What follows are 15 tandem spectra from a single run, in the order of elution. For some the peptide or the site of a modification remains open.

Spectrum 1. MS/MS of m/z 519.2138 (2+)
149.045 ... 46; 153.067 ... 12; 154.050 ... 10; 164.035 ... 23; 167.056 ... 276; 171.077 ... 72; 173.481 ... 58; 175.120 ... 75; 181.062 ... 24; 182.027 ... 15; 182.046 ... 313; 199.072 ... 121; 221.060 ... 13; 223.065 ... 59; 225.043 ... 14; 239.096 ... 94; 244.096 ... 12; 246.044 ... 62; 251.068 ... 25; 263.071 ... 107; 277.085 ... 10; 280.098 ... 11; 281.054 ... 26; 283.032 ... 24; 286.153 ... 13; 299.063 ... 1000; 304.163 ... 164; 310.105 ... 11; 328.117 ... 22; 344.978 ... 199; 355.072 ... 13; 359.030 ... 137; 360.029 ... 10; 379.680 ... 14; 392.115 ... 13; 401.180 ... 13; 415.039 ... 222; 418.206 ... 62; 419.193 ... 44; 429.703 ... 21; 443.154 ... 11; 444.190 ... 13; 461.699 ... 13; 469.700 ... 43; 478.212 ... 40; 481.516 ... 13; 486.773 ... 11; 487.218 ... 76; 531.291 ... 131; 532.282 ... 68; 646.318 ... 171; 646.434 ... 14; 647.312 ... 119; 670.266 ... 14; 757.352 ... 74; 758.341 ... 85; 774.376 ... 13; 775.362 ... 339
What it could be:
* DM[Oxidation]Q[Deamidated]DLNER	99%
Precursor mass error: -0.1 ppm; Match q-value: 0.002
Fragment matches:
175.120,y1
199.072,b2-64
263.071,b2
286.153,y2-18
304.163,y2
328.117,b3-64
392.115,b3
401.180,y3-17
418.206,y3
429.703,y7-64^2+
461.699,y7^2+
487.218,parent-64^2+
531.291,y4
646.318,y5
670.266,b6-64
757.352,y6-18
758.341,y6-17
775.362,y6

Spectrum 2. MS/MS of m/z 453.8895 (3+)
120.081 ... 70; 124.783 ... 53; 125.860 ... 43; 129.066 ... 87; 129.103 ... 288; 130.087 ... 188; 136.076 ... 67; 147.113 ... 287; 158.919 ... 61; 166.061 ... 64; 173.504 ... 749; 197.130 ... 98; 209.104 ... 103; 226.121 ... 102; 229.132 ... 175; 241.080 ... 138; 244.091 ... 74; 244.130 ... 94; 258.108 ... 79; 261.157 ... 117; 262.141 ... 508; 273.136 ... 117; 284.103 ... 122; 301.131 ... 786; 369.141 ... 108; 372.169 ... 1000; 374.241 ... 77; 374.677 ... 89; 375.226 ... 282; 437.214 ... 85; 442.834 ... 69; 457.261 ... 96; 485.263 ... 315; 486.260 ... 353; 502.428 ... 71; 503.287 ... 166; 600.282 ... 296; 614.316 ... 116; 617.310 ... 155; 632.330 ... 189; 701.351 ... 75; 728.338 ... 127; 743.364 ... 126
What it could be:
* YHAIDQEQIN[Deamidated]K	80%
* YHAIDQEQ[Deamidated]INK	15%
Fragment matches for the first candidate:
129.103,y1-18
130.087,y1-17
136.076,imm(Y)
147.113,y1
209.104,int. HA
244.130,y2-18
258.108,int. QE
262.141,y2
273.136,a2
301.131,b2
372.169,b3
375.226,y3
437.214,int. HAID
486.260,y4-17
503.287,y4
600.282,b5
614.316,y5-18
632.330,y5
728.338,b6
743.364,y6-17

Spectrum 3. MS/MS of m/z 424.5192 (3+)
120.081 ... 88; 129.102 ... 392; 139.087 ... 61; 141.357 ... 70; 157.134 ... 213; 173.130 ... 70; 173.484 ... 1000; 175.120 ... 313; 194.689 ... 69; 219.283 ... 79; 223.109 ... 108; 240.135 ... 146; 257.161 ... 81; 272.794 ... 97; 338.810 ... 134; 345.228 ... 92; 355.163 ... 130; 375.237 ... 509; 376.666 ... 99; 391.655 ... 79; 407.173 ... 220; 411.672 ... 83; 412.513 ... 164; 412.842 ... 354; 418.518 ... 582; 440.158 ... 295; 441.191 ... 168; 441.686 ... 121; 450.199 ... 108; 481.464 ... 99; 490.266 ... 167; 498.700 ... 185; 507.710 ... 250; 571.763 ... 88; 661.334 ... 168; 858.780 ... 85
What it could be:
* EKDEEIDSIR and a calcium ion in place of two protons (+37.947 Da), position not fixed by the fragments	90%
Fragment matches:
175.120,y1
240.135,b2-18
338.810,y8^3+
355.163,b3-18
375.237,y3
391.655,b6^2+
418.518,parent-18^3+
440.158,b7-18^2+
441.191,y7-18^2+
441.686,y7-17^2+
450.199,y7^2+
490.266,y4
498.700,y8-18^2+
507.710,y8^2+
571.763,y9^2+

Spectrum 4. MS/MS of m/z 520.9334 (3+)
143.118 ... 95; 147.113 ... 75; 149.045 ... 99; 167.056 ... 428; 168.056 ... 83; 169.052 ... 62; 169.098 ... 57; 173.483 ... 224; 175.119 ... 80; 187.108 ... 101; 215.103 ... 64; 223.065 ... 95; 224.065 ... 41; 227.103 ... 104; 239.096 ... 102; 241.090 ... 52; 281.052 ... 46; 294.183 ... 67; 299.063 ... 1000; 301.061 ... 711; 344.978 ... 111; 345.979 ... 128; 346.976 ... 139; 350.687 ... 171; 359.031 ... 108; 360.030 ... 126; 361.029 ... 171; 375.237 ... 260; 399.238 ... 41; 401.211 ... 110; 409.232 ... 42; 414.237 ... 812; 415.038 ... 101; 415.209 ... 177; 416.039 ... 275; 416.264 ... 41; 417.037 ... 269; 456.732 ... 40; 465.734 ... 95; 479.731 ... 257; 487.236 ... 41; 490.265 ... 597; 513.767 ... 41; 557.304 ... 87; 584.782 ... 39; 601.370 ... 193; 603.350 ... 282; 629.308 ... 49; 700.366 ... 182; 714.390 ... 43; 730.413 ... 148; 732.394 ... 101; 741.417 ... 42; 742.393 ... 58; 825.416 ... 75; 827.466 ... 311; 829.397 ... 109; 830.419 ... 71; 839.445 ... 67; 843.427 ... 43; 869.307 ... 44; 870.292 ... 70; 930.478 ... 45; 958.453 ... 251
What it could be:
* LREK[Carboxymethyl]DEEIDSIR	70%
* another sequence or form	30%
Fragment matches:
175.119,y1
350.687,b5^2+
375.237,y3
399.238,b3
415.209,b6^2+
479.731,b7^2+
490.265,y4
584.782,b9-18^2+
603.350,y5
700.366,b5
732.394,y6
843.427,y7-18
958.453,b7

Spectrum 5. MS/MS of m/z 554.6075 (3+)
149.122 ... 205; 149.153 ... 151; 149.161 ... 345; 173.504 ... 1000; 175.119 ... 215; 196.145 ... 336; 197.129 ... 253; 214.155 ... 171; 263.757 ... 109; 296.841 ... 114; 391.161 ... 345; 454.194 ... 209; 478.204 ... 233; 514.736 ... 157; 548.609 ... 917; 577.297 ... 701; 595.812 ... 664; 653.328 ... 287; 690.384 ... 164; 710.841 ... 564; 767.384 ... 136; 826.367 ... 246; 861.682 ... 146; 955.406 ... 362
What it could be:
* QLDDTRN[Deamidated]QLSVSER	60%
* QLDDTRNQ[Deamidated]LSVSER	35%
Fragment matches for the first candidate:
175.119,y1
214.155,a2
454.194,b4-18
548.609,parent-18^3+
577.297,y5
595.812,y10^2+
653.328,y11^2+
690.384,y6
710.841,y12^2+
767.384,y13^2+
826.367,b7-18

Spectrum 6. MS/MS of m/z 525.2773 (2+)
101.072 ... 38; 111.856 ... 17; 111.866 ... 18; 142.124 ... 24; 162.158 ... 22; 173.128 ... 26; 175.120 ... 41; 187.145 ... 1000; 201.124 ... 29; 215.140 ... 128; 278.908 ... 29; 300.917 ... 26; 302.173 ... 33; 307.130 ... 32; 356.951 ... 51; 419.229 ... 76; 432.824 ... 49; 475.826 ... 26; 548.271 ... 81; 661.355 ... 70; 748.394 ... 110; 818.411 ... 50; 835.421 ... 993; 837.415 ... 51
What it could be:
* TISSLETE[Methyl]R	85%
* another sequence or form	15%
Precursor mass error: -0.0 ppm; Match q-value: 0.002
Fragment matches:
173.128,int. IS-28
175.120,y1
187.145,a2
201.124,int. IS
215.140,b2
302.173,b3
419.229,y3
548.271,y4
661.355,y5
748.394,y6
835.421,y7

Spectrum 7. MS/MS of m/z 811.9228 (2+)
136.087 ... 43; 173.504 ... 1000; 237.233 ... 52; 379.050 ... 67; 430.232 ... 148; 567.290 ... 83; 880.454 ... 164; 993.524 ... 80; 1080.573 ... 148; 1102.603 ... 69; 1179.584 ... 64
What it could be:
* TSTGPVSIAE[Methyl]VHPEGK	40%
* another sequence or form	60%
Fragment matches:
430.232,y4
567.290,y5
880.454,y8
1080.573,y10

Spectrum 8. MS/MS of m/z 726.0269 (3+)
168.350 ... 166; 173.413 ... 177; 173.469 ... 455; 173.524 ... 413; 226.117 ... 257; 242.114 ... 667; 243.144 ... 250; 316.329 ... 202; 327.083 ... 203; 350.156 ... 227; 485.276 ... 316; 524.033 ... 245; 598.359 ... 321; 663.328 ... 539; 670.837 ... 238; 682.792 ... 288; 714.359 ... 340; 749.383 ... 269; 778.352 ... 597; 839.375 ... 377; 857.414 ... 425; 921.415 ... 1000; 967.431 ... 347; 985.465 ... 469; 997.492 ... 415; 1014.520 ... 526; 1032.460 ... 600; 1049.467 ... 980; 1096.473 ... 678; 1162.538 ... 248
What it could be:
* NKLEIQNSSIQE[Methyl]DM[Oxidation]NNLR	40%
* another sequence or form	60%
Fragment matches:
226.117,b2-17
243.144,b2
485.276,b4
598.359,b5
663.328,y5
714.359,y6-64
778.352,y6
857.414,y7-64
921.415,y7
985.465,y8-64
997.492,b9-17
1014.520,b9
1032.460,y8-17
1049.467,y8
1162.538,y9

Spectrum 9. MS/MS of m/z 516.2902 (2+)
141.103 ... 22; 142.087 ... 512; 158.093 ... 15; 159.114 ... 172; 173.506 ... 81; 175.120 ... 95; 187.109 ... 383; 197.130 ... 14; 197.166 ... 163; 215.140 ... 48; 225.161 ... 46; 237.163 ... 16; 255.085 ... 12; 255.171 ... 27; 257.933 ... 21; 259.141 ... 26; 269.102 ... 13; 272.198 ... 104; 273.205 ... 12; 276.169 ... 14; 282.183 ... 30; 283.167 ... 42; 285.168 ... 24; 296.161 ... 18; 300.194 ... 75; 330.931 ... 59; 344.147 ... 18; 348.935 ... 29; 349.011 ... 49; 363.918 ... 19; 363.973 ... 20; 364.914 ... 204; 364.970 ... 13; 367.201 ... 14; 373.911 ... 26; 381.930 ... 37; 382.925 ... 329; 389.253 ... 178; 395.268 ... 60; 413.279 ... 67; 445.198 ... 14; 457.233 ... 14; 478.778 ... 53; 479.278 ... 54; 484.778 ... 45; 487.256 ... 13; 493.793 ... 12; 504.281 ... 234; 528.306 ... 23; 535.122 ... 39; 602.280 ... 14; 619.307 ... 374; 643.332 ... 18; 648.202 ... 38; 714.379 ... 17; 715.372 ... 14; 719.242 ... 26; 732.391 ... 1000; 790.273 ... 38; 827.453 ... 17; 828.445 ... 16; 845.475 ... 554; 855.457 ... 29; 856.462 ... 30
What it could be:
* K[Carboxymethyl]LIDDLTR	75%
* another sequence or form	25%
Fragment matches:
158.093,y1-17
159.114,a1
175.120,y1
197.130,int. LT-18
215.140,int. LT
259.141,y2-17
272.198,a2
276.169,y2
282.183,b2-18
283.167,b2-17
300.194,b2
344.147,int. IDD
389.253,y3
395.268,b3-18
413.279,b3
445.198,int. DDLT
457.233,int. LIDD
487.256,y4-17
504.281,y4
528.306,b4
602.280,y5-17
619.307,y5
643.332,b5
714.379,y6-18
715.372,y6-17
732.391,y6
828.445,y7-17
845.475,y7

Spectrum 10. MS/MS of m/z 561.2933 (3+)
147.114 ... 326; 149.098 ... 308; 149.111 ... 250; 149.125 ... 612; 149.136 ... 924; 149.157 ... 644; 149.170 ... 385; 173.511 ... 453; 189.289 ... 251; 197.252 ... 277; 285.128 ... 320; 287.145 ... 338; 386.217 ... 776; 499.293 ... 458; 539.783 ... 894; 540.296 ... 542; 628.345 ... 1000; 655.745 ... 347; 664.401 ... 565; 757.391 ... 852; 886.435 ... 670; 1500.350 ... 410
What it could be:
* RQTLEEEMEFLKK as its M+1 isotope	99%
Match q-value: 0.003
Fragment matches:
147.114,y1
386.217,b3
499.293,b4
628.345,b5
664.401,y5
757.391,b6
886.435,b7

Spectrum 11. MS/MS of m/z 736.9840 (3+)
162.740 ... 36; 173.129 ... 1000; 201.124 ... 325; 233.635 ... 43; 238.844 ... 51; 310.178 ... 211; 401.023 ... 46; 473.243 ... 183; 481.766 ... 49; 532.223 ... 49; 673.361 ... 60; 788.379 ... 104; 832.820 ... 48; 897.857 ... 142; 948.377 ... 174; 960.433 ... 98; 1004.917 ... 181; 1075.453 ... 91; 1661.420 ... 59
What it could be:
* TVITSSSSAYDDGDDSIYYK with a sodium ion in place of a proton (+21.982 Da); the site is not settled	40%
* another sequence or form	60%
Fragment matches:
173.129,a2
201.124,b2
310.178,y2
473.243,y3
673.361,y5
788.379,y6
897.857,y16^2+
948.377,y17^2+
960.433,y8
1004.917,y18^2+
1075.453,y9

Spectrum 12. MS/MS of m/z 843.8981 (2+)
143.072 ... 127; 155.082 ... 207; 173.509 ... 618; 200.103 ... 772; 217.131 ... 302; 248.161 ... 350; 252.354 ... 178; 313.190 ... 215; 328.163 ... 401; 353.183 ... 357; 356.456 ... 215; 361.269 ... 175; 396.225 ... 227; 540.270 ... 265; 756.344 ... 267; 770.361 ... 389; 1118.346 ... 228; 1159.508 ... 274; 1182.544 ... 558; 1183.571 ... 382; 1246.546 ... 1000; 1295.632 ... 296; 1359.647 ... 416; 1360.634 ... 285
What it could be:
* GAAQLSEM[Oxidation]ISE[Methyl]YETK	60%
* GAAQLSE[Methyl]M[Oxidation]ISEYETK	25%
* another sequence or form	15%
Fragment matches for the first candidate:
200.103,b3
248.161,y2
313.190,int. AQL
328.163,b4
540.270,y4
770.361,y6
1159.508,y9
1246.546,y10
1295.632,y11-64
1359.647,y11

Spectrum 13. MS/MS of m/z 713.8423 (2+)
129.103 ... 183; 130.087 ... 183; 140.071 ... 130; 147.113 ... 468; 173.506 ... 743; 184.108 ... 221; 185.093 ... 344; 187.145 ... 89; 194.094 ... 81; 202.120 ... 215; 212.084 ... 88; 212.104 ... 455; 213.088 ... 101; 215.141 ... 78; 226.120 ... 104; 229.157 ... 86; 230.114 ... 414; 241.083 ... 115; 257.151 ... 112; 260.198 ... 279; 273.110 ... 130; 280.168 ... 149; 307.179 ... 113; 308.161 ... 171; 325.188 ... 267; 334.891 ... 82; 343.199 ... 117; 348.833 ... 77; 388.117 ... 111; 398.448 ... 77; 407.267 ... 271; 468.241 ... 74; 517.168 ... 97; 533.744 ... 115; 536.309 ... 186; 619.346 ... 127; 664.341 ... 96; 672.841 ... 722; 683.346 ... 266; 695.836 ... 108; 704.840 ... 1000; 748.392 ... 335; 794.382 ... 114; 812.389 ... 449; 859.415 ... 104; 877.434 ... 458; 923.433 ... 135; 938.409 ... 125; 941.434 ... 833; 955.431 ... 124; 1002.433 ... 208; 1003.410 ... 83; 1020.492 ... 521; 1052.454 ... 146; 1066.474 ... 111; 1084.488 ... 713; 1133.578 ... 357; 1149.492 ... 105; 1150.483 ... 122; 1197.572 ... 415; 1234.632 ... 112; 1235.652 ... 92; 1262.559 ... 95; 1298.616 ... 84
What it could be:
* QTLE[Methyl]EEM[Oxidation]EFLK	85%
* another sequence or form	15%
Precursor mass error: +0.2 ppm; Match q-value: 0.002
Fragment matches:
129.103,y1-18
130.087,y1-17
147.113,y1
187.145,int. TL-28
202.120,a2
212.104,b2-18
213.088,b2-17
215.141,int. TL
229.157,int. LE[Methyl]-28
230.114,b2
257.151,int. LE[Methyl]
260.198,y2
273.110,int. E[Methyl]E
325.188,b3-18
343.199,b3
407.267,y3
533.744,y8-18^2+
536.309,y4
619.346,y5-64
683.346,y5
704.840,parent-18^2+
748.392,y6-64
794.382,y6-18
812.389,y6
877.434,y7-64
941.434,y7
1020.492,y8-64
1066.474,y8-18
1084.488,y8
1133.578,y9-64
1197.572,y9
1234.632,y10-64
1262.559,b10-18
1298.616,y10

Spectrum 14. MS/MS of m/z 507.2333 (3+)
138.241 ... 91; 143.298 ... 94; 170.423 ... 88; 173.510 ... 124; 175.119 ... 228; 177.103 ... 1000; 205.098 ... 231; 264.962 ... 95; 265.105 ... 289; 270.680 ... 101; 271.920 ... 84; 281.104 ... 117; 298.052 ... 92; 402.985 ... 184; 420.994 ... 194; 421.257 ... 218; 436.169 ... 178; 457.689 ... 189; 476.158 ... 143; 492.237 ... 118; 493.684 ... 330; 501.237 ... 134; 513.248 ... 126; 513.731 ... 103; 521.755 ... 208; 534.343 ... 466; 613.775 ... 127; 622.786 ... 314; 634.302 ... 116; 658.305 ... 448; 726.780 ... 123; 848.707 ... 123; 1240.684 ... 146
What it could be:
* GFASDAGINDLVFR + a calcium ion in place of two protons (+37.947 Da) (site open)	40%
* another sequence or form	60%
Fragment matches:
175.119,y1
177.103,a2
205.098,b2
421.257,y3
501.237,parent-18^3+
521.755,y9^2+
534.343,y4
613.775,y11-18^2+
622.786,y11^2+
658.305,y12^2+

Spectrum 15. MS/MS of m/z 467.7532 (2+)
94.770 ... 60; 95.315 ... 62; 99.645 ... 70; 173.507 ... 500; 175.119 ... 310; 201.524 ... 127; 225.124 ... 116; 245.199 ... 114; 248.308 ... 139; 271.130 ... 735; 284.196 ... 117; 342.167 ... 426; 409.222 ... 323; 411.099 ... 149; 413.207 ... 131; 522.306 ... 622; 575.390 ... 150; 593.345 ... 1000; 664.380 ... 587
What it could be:
* [Formyl]-ELAALAYR	90%
Precursor mass error: -0.1 ppm; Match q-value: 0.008
Fragment matches:
175.119,y1
271.130,b2
342.167,b3
409.222,y3
413.207,b4
522.306,y4
593.345,y5
664.380,y6

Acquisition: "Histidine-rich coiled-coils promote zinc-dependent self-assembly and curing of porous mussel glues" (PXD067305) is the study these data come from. The origin of the sample is Mytilus edulis. Proteolysis was carried out with trypsin. The instrument used was Orbitrap Fusion.